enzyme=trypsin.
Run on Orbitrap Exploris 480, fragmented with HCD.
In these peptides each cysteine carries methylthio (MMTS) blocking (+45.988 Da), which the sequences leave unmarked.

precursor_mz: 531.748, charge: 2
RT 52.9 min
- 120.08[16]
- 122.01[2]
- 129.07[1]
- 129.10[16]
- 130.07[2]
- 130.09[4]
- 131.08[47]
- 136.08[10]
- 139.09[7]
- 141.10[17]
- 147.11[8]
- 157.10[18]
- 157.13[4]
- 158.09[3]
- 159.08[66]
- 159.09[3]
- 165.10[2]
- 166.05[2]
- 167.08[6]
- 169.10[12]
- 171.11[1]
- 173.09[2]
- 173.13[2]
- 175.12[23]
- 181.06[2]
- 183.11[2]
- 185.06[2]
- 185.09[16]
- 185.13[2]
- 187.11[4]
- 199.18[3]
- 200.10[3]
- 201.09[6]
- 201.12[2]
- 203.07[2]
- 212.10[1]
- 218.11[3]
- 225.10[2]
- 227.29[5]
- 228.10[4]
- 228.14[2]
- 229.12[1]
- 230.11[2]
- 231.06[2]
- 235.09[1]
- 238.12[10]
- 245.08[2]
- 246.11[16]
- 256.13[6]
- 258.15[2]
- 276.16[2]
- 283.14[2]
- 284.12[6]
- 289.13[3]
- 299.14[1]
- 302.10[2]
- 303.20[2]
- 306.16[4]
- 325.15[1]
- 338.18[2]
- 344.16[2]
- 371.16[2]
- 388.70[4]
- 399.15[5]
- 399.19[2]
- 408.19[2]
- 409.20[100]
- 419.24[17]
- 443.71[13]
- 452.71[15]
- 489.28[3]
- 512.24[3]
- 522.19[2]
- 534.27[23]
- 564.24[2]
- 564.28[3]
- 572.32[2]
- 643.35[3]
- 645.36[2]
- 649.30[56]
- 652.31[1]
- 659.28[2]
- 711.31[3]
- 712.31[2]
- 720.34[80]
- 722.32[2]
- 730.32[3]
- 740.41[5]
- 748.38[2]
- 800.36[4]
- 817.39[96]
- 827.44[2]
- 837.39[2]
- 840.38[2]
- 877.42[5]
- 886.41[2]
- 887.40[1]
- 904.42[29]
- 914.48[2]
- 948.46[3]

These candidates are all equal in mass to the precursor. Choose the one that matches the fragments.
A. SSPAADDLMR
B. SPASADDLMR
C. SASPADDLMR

C
b and y ions matched to peaks: 7 for A, 9 for B and 13 for C.

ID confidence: confident, 99%
Fragment assignments: 175.12 (y1), 306.16 (y2), 419.24 (y3), 534.27 (y4), 649.30 (y5), 325.15 (y5(2+)), 720.34 (y6), 817.39 (y7), 409.20 (y7(2+)), 904.42 (y8), 452.71 (y8(2+)), 159.08 (b2), 246.11 (b3), 158.09 (y1-NH3), 289.13 (y2-NH3), 800.36 (y7-NH3), 886.41 (y8-H2O), 887.40 (y8-NH3), 443.71 (y8-H2O(2+)), 228.10 (b3-H2O), 131.08 (a2), 218.11 (a3), 141.10 (internal PA-CO), 157.10 (internal SP-CO), 167.08 (internal SP-H2O), 169.10 (internal PA), 185.09 (internal SP), 201.12 (internal DL-CO), 203.07 (internal DD-CO), 229.12 (internal DL), 231.06 (internal DD), 238.12 (internal ASP-H2O), 256.13 (internal ASP), 284.12 (internal PAD), 302.10 (internal ADD), 371.16 (internal SPAD), 399.15 (internal PADD), 512.24 (internal PADDL)